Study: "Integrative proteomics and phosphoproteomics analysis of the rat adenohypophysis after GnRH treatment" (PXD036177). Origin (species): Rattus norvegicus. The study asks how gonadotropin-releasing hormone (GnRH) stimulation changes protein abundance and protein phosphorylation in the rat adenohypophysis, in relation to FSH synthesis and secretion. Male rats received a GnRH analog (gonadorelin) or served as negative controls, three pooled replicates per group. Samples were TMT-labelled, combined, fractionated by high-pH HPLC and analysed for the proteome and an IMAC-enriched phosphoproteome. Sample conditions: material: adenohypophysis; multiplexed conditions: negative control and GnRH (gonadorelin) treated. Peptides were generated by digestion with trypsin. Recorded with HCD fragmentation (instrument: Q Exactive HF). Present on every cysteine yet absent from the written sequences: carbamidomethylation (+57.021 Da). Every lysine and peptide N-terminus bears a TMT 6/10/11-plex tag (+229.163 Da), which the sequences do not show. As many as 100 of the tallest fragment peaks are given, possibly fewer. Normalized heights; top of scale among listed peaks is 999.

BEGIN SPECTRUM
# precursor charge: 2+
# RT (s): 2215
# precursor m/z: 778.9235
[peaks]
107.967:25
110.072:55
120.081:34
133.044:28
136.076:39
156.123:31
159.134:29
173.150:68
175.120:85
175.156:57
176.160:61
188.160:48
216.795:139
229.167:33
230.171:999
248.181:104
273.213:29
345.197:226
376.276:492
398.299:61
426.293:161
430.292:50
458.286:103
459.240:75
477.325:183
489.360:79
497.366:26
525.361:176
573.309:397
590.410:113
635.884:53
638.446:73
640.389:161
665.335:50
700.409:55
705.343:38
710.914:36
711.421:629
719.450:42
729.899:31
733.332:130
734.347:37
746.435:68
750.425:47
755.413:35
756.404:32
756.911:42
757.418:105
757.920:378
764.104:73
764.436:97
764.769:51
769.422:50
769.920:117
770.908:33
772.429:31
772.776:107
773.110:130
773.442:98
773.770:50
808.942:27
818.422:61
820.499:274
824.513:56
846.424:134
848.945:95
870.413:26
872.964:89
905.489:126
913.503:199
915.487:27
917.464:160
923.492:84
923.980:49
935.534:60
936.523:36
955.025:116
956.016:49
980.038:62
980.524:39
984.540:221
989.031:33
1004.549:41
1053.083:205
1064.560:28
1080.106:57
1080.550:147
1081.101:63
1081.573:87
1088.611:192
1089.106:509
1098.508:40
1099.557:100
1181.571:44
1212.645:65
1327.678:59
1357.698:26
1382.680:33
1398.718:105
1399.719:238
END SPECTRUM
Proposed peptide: DIDCIAYTK
Probability correct: 99%
Modifications: only the fixed ones; Calculated monoisotopic mass: 1555.8322 Da; Precursor mass error: +0.2 ppm; Bond coverage: 8 of 8; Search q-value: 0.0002; Organism: Rattus norvegicus; Neutral mass: 1555.832 Da
Assigned peaks:
mz,ion
230.171,cleaved tag
711.421,y_4
376.276,y_1
573.309,b_3
345.197,b_1
984.540,y_6
477.325,y_2
640.389,y_3
917.464,b_6
846.424,b_5
733.332,b_4
769.920,parent-H2O++
458.286,b_2
1099.557,y_7
1212.645,y_8
824.513,y_5
430.292,a_2
1181.571,b_8
136.076,Imm-Y
705.343,a_4
133.044,Imm-C(cam)